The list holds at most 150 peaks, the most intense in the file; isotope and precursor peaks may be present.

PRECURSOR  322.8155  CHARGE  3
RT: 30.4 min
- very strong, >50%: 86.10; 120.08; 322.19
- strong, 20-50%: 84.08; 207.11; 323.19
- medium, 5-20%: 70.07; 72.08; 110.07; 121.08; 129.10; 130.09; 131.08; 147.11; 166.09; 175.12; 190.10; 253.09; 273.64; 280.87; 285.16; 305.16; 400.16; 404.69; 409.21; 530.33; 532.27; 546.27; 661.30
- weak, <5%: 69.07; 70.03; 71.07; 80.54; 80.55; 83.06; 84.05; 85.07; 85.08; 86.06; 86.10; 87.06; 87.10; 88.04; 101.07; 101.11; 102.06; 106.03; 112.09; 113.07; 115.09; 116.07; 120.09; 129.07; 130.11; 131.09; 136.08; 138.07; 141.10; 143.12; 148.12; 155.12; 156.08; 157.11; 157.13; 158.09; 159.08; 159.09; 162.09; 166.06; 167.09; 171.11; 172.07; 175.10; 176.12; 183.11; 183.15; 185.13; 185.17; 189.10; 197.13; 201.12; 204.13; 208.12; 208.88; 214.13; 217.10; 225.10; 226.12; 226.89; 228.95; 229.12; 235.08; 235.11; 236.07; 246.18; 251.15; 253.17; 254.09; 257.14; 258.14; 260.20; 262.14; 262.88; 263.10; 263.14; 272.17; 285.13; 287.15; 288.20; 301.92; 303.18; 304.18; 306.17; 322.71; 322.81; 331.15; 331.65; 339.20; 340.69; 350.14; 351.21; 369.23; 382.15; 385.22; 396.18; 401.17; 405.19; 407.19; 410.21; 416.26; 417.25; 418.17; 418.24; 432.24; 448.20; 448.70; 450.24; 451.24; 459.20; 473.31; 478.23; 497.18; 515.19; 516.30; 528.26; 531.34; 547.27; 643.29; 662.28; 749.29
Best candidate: ASFN[+0.9840]HFDK
Match confidence: 99%
Next best: none close
Molecular formula: C44H59N11O14
Calculated monoisotopic mass: 965.4243 Da
Matched intensity: 34%
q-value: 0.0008
Taxon: Homo sapiens
Assignments: 84.08 is imm. K-NH3 | 85.08 is imm. K-NH3 M+1 | 88.04 is imm. D | 101.11 is imm. K | 110.07 is imm. H | 120.08 is imm. F | 121.08 is imm. F M+1 | 129.10 is y1-H2O | 130.09 is y1-NH3 | 130.11 is y1-H2O M+1 | 131.08 is a2 | 131.09 is y1-NH3 M+1 | 147.11 is y1 | 148.12 is y1 M+1 | 159.08 is b2 | 262.14 is y2 | 273.64 is y4++ | 331.15 is y5++ | 331.65 is y5++ M+1 | 350.14 is int SFN[+0.9840] | 400.16 is int FN[+0.9840]H | 401.17 is int FN[+0.9840]H M+1 | 404.69 is y6++ | 405.19 is y6++ M+1 | 409.21 is y3 | 410.21 is y3 M+1 | 448.20 is y7++ | 448.70 is y7++ M+1 | 515.19 is int N[+0.9840]HFD | 528.26 is y4-H2O | 546.27 is y4 | 547.27 is y4 M+1 | 643.29 is y5-H2O | 661.30 is y5

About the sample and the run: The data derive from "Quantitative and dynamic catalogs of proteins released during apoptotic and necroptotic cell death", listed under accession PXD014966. The material is from Homo sapiens. The sample: time: 7 h; method: label-free. The proteins underwent trypsin digestion. Ions fragmented via HCD.